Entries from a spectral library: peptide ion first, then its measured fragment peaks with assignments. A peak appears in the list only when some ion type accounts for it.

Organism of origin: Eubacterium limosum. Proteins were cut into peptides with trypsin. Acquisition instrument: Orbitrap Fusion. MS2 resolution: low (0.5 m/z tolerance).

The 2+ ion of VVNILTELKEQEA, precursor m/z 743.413
1) 539.3  5.7 = b5
2) 604.2  19.0 = y5
3) 605.4  6.3 = y5+i
4) 634.5  9.9 = b11^2
5) 640.4  8.5 = b6
6) 699.0  100.0 = b12^2
7) 717.3  24.2 = y6
8) 718.3  10.8 = y6+i
9) 734.6  50.3 = p-18^2
10) 769.5  7.2 = b7
11) 882.5  22.5 = b8
12) 929.6  6.3 = y8-18
13) 947.4  17.5 = y8
14) 948.4  6.6 = y8+i
15) 1010.4  6.8 = b9
16) 1139.5  7.4 = b10
17) 1267.6  16.0 = b11
Est. probability: 99%

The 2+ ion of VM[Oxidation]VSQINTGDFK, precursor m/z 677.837
1) 628.5  22.4 = y11^2
2) 668.6  100.0 = p-18^2
3) 794.4  28.2 = y7
4) 922.6  18.8 = y8
5) 1009.6  36.9 = y9
6) 1010.6  29.0 = y9+i
7) 1061.6  19.6 = b10
8) 1108.5  65.4 = y10
9) 1109.6  48.0 = y10+i
Est. probability: 99%